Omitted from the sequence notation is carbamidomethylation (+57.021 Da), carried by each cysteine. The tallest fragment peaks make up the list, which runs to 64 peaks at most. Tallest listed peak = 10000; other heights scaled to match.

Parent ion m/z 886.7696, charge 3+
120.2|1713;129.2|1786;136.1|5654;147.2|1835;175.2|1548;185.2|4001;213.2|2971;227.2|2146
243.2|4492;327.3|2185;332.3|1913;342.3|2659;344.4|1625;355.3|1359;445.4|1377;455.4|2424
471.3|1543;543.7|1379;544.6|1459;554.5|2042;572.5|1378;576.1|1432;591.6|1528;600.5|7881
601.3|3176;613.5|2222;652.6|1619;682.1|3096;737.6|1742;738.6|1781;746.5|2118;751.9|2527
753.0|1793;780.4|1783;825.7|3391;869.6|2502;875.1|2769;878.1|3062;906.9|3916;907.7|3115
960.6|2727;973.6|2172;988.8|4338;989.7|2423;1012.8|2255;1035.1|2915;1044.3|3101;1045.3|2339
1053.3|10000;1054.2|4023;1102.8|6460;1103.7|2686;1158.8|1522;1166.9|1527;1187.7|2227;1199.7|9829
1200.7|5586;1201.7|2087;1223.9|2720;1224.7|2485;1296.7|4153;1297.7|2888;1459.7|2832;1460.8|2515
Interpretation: IVNQVEYYFSDLNLATTDHLM(+15.99)R
Probability: 99%
PTMs: oxidation on M21
Formula: C118H180N30O38S
Theoretical neutral mass: 2657.2796 Da
Precursor mass error: +2.8 ppm
Share of listed intensity explained: 41%
Neutral mass: 2657.287 Da
Order not fixed by the main ion series: I1-V2, S10-L12, N13-L14, H19-M21
Peak labels: 1053.3 (y17^2); 1102.8 (y18^2); 136.1 (immonium Y); 988.8 (y16^2); 185.2 (a2); 906.9 (y15^2); 825.7 (y14^2); 1044.3 (b18^2); 213.2 (b2); 1035.1 (b18-H2O^2); 960.6 (y8); 1223.9 (y20^2); 342.3 (b6^2); 751.9 (y13^2); 455.4 (b4); 1187.7 (y10); 327.3 (b3); 554.5 (b5 or y4-H2O); 120.2 (immonium F); 344.4 (y5^2); 175.2 (y1); 1166.9 (y19^2); 572.5 (y4); 445.4 (y7^2)

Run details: Species of origin: Arabidopsis thaliana. Affinity purification-mass spectrometry was used to identify proteins interacting with the Arabidopsis histone H3K4 methyltransferase SDG2 and the COMPASS-like subunit S2Lb. Immunoprecipitates from myc-SDG2 and S2Lb-GFP expressing seedlings were compared with wild-type seedling controls across biological replicates. The digesting enzyme was trypsin. Instrument = Orbitrap Fusion. Fragments were measured at unit resolution, so match them within 0.5 m/z.